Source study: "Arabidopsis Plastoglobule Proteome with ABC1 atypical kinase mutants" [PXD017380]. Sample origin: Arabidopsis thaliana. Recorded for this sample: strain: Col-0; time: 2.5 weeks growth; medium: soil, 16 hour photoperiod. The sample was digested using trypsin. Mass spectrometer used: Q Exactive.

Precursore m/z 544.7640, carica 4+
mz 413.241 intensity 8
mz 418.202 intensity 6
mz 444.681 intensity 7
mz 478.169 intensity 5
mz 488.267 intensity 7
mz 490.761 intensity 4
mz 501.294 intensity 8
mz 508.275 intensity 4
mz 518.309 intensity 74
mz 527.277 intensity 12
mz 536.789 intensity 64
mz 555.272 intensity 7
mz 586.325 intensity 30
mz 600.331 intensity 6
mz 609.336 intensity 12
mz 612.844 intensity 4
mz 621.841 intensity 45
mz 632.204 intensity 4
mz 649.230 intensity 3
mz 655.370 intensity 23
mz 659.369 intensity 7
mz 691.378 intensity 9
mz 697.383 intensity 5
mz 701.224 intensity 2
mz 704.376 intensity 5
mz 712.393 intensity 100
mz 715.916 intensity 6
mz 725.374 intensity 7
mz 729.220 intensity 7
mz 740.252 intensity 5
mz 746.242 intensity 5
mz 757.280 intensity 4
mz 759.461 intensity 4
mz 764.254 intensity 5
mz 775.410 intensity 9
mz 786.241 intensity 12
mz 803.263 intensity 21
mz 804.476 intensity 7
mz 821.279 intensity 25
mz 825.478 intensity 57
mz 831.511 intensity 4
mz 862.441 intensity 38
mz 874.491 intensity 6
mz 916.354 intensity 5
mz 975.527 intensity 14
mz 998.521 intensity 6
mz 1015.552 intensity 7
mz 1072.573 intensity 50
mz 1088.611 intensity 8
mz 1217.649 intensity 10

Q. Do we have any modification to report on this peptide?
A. Yes, it is modified: oxidation on M4 and oxidation to kynurenine on W14.

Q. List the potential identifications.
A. AGSM(ox)DNGDGIAVGW(kyn)LGHPVFR [0.90]

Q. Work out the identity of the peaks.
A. 518.31 y4, 655.37 y5, 712.39 y6, 825.48 y7, 413.24 y7++, 1015.55 y8, 508.28 y8++, 1072.57 y9, 536.79 y9++, 586.33 y10++, 621.84 y11++, 478.17 b5, 649.23 b7, 764.25 b8, 821.28 b9, 998.52 y8-NH3, 632.20 b7-NH3, 746.24 b8-H2O, 757.28 b9-CH4SO, 803.26 b9-H2O, 916.35 b10-H2O

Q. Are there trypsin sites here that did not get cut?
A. No missed sites.

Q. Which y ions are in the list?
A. y4, y5, y6, y7, y8, y9, y10 and y11.